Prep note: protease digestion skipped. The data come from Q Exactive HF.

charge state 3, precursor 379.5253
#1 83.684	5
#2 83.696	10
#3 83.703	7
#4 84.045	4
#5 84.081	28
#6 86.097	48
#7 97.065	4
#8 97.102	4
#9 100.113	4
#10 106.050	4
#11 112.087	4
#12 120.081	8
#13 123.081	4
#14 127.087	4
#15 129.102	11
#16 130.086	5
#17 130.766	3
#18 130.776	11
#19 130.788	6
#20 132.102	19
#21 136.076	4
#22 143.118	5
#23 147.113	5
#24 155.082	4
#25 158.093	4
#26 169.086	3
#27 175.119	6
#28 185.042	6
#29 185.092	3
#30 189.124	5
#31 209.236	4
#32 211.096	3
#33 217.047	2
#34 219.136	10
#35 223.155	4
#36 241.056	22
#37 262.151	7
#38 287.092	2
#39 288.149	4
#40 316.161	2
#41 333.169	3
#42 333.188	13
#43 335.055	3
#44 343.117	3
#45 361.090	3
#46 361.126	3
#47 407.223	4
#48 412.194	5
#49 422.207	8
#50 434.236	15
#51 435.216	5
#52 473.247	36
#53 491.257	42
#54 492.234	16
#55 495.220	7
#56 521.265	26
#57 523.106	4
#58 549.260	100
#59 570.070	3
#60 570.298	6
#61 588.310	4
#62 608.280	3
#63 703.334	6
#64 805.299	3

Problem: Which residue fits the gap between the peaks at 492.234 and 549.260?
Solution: The gap is 57.026, which matches glycine (G), residue mass 57.021.

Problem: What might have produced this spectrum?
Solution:
1) RMFGGPGTASR: 0.99

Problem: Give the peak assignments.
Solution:
112.087 immonium R-NH3
120.081 immonium F
127.087 GP-CO internal
155.082 GP internal
158.093 y(1)-NH3
175.119 y(1)
262.151 y(2)
288.149 b(2)
316.161 y(3)-NH3
333.188 y(3)
407.223 a(3)
434.236 y(4)
435.216 b(3)
473.247 y(5)-H2O
491.257 y(5)
492.234 b(4)
521.265 a(5)
549.260 b(5)
570.298 y(6)-H2O
588.310 y(6)
703.334 b(7)

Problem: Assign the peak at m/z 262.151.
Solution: The peak at m/z 262.151 is the ion y(2), which here means the last 2 residues (SR), charge 1+.

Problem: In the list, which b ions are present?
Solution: b2, b3, b4, b5 and b7.